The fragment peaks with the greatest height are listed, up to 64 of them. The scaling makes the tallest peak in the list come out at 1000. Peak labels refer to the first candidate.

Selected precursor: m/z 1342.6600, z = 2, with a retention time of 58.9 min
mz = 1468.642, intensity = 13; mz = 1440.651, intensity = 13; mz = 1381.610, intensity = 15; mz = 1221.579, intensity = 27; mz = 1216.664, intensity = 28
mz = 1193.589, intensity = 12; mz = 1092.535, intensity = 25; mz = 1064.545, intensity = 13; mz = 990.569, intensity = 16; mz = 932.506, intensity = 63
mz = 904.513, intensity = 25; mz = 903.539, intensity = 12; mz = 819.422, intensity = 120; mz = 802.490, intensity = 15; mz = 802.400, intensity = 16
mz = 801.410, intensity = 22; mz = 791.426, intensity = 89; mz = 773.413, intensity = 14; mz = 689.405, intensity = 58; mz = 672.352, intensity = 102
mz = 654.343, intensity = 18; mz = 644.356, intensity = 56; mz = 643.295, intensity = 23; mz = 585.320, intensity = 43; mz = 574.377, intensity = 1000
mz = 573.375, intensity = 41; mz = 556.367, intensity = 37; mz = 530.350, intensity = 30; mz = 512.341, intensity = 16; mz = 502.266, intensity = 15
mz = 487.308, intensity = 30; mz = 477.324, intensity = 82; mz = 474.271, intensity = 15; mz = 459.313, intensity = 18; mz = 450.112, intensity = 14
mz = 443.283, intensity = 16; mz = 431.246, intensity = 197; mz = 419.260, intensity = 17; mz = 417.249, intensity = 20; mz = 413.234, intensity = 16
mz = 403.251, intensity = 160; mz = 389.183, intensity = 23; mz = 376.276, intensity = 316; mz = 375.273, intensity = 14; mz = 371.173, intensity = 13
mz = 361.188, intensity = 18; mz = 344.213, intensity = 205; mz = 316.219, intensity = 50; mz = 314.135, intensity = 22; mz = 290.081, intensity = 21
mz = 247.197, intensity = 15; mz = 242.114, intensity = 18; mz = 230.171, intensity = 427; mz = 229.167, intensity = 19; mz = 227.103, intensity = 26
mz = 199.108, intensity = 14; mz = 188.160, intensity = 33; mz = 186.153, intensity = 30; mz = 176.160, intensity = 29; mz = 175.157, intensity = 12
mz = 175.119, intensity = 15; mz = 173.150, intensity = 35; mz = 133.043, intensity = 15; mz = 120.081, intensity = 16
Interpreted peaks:
120.081	immonium F
133.043	immonium C(cam)
199.108	internal PT
227.103	internal PE
230.171	tag ion
242.114	internal SPG
290.081	internal C(cam)E
314.135	internal SPE
316.219	a1
344.213	b1
376.276	y1
389.183	internal PGSF
403.251	a2
413.234	b2-H2O
431.246	b2
450.112	internal C(cam)EC(cam)
459.313	y2-H2O
477.324	y2
502.266	internal PGSFI
556.367	y3-H2O
574.377	y3
585.320	b4
643.295	internal PESTLD
644.356	a5
654.343	b5-H2O
672.352	b5
689.405	y4
791.426	a6
801.410	b6-H2O
802.400	b6-NH3
802.490	y5
819.422	b6
903.539	y6
904.513	a7
932.506	b7
990.569	y7
1064.545	a8
1092.535	b8
1193.589	a9
1216.664	y9
1221.579	b9
1381.610	b10
1440.651	a11
1468.642	b11
Best hit: (tmt)-NSPGSFIC(cam)EC(cam)SPESTLDPTK(tmt) (99%)
Mods: a TMT 6/10/11-plex tag on the N-terminus, carbamidomethylation on C8, carbamidomethylation on C10 and a TMT 6/10/11-plex tag on K20
Calculated mass: 2683.2875 Da
Explained intensity: 89%
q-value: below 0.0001
Protein match: Fibrillin-1 (Fbn1, Q61554)
Organism: Mus musculus
Measured neutral mass: 2683.305 Da
Residues the ladder does not order: P3-G4, P12-E13

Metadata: Taxon: Mus musculus. Experimental condition: material: skeletal muscle. Digestion protease: trypsin. Spectrometer: Q Exactive HF.